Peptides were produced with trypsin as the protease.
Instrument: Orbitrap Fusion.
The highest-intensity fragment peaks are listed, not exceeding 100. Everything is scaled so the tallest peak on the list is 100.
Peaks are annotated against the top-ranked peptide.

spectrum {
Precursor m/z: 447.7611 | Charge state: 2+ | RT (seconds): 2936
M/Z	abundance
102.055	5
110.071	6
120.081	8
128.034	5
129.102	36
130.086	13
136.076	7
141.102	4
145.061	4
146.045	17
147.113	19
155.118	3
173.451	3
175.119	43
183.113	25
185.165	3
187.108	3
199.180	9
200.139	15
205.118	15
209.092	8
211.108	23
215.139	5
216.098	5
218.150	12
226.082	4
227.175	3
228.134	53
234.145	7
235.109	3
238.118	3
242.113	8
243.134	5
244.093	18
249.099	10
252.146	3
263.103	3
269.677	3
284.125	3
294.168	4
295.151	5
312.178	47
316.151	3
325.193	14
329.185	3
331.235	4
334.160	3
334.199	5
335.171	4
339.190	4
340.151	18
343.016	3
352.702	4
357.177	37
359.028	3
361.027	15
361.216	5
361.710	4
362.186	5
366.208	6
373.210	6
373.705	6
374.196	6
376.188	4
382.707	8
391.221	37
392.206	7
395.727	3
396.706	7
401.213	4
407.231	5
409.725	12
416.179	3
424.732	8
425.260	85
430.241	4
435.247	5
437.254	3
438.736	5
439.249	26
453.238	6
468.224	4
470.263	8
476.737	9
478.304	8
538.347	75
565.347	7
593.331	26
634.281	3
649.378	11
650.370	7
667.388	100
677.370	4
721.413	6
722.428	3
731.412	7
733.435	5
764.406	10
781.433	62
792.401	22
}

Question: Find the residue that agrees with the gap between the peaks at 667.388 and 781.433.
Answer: Observed 114.045, residue mass 114.043, matched to asparagine (N).

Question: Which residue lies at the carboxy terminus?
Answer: Arginine, written R.

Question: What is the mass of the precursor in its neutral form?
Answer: First m/z − 1.00728, then × 2: 893.508 Da.

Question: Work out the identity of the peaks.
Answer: y1 (175.12); y2 (312.18); y3 (425.26); y4 (538.35); y4++ (269.68); y5 (667.39); y5++ (334.20); y6 (781.43); y6++ (391.22); b2 (228.13); b3 (357.18); b4 (470.26); y2-H2O (294.17); y2-NH3 (295.15); y5-H2O (649.38); y5-H2O++ (325.19); y6-NH3 (764.41); y6-NH3++ (382.71); b2-NH3 (211.11); b3-NH3 (340.15); b4-NH3 (453.24); a2 (200.14); a3 (329.19); parent-NH3++ (439.25); internal-LL-CO (199.18); internal-EL-CO (215.14); internal-NE-CO (216.10); internal-NE-H2O (226.08); internal-LL (227.18); internal-EL (243.13); internal-NE (244.09); imm. E (102.06); imm. H (110.07)

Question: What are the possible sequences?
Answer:
1. LNELLHR, high

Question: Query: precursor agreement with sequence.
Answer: m/z (calc) = 447.7614; error = -0.7 ppm.